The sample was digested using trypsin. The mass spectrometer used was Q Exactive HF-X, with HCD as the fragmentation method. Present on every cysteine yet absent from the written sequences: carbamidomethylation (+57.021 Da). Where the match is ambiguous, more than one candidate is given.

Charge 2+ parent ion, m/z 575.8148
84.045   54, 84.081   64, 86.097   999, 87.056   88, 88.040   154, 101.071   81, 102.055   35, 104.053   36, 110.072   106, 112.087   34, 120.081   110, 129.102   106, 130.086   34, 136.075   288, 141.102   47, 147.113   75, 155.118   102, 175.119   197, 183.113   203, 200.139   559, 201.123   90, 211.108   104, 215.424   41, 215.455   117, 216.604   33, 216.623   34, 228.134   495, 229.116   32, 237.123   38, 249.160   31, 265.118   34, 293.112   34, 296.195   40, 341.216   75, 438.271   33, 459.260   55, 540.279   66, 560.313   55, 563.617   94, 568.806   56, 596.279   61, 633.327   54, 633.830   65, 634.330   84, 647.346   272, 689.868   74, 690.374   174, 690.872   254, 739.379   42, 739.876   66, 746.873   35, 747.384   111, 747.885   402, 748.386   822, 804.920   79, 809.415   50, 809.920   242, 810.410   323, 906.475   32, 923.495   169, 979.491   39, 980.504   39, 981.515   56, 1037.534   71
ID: INLYSNSLAR (prob. 0.99)
Formula: C50H83N15O16
Monoisotopic mass: 1149.6142 Da
Mass error: +0.7 ppm
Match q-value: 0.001
Precursor neutral mass: 1149.615 Da
Order not fixed by the main ion series: N6-A9
Fragment annotation: 86.097 [imm. L/I], 200.139 [a2], 228.134 [b2], 810.410 [y7], 136.075 [imm. Y], 647.346 [y6], 183.113 [internal SL-H2O], 175.119 [y1], 923.495 [y8], 211.108 [b2-NH3], 201.123 [internal SL], 87.056 [imm. N], 341.216 [b3], 1037.534 [y9], 560.313 [y5], 112.087 [imm. R-NH3], 906.475 [y8-NH3]